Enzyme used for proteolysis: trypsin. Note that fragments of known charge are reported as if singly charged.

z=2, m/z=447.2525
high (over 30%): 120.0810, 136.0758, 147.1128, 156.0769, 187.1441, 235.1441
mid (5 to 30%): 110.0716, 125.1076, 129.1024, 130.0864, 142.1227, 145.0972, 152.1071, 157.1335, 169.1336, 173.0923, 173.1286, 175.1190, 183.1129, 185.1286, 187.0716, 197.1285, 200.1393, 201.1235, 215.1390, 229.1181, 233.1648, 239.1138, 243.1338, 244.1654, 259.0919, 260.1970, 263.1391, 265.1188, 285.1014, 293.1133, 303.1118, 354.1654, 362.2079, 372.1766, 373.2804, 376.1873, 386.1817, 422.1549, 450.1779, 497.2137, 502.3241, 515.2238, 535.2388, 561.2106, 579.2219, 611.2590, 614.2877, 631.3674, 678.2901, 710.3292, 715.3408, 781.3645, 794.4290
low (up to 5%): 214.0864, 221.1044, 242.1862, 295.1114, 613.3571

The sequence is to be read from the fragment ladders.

The precursor m/z of 447.2525 at charge 2+ translates to a neutral mass of 892.490 Da.

y ladder as read from the C-terminus, with water plus a proton (19.018) as the base:
y1 147.1128: +128.0950 = K
y2 260.1970: +113.0842 = L/I
y3 373.2804: +113.0834 = L/I
y4 502.3241: +129.0437 = E
y5 631.3674: +129.0433 = E
y6 794.4290: +163.0616 = Y
Interval from the last y ion to the full peptide (MH+): 99.07 = V

The assignment is VYEELLK, and calculation gives its mass as 892.491 Da. Note that the steps do not separate L from I.

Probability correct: 99%
Peaks accounted for:
- 147.1128: y1 +K
- 260.1970: y2 +L
- 373.2804: y3 +L
- 502.3241: y4 +E
- 631.3674: y5 +E
- 794.4290: y6 +Y
- 263.1391: b2 +VY
- 129.1024: y1-H2O
- 130.0864: y1-NH3
- 242.1862: y2-H2O
- 613.3571: y5-H2O
- 235.1441: a2
- 354.1654: internal EEL-H2O
- 372.1766: internal EEL
- 422.1549: internal YEE
- 535.2388: internal YEEL
- 136.0758: imm(Y)